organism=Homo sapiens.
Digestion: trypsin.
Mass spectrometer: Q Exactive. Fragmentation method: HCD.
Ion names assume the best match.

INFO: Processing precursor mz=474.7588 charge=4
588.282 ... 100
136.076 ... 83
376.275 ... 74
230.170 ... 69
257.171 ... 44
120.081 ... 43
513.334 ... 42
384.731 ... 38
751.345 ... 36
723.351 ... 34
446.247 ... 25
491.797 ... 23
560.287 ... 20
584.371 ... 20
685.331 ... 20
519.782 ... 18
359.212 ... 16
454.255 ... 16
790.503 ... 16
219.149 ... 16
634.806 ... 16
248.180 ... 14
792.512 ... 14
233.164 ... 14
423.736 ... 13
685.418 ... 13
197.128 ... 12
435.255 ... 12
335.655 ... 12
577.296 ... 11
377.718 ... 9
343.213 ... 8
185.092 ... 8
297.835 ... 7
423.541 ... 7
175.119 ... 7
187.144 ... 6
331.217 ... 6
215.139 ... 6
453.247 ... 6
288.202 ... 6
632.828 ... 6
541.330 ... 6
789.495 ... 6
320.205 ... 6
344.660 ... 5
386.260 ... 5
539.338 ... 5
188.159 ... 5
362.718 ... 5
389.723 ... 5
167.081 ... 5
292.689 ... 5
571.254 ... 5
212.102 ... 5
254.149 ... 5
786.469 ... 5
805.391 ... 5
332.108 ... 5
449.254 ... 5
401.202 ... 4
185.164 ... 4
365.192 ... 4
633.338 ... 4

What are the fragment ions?
y1 at 376.28, y2 at 513.33, y2^2 at 257.17, y3 at 584.37, y3^2 at 292.69, y4 at 685.42, y4^2 at 343.21, y5 at 786.47, b1 at 359.21, b3 at 588.28, b4 at 751.35, y5-H2O^2 at 384.73, b3-NH3 at 571.25, a1 at 331.22, a2 at 446.25, a3 at 560.29, a4 at 723.35, imm(Y) at 136.08, cleaved tag at 230.17

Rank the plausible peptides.
[TMT6plex]-EDNYVIM[Oxidation]TTAHK[TMT6plex]
Assignment confidence: 90%

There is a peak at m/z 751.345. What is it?
At m/z 751.345: b4, corresponding to the first 4 residues (EDNY), charge 1+.